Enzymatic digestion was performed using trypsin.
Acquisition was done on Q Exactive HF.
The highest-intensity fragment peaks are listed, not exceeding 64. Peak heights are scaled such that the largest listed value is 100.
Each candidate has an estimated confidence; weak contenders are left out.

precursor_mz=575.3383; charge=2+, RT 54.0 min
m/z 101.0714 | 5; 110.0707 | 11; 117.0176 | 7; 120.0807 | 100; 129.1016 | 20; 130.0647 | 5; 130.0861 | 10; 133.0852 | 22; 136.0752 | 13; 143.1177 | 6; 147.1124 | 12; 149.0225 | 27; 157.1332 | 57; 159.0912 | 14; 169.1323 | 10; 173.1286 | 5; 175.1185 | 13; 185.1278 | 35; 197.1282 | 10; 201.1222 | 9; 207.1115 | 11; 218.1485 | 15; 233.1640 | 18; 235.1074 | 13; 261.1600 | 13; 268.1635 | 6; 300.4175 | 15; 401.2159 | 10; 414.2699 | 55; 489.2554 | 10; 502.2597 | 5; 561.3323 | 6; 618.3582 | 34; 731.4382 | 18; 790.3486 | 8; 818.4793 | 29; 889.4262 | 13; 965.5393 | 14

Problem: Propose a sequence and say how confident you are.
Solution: ALFSIGFPVAK
Certainty: near certain, 99%
Not ruled out: n/a

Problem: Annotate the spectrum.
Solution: 120.08 is imm. F, 129.10 is y1-18, 130.09 is y1-17, 147.11 is y1, 157.13 is a2, 169.13 is PV-28 internal, 185.13 is b2, 197.13 is PV internal, 201.12 is y2-17, 207.11 is FS-28 internal, 218.15 is y2, 233.16 is LF-28 internal, 235.11 is FS internal, 261.16 is LF internal, 268.16 is PVA internal, 401.22 is b4-18, 414.27 is y4, 561.33 is y5, 618.36 is y6, 731.44 is y7, 818.48 is y8, 965.54 is y9

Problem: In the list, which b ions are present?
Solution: b2.

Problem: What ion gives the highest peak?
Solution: The ion observed at m/z 120.0807 is imm. F. It represents the immonium ion of phenylalanine.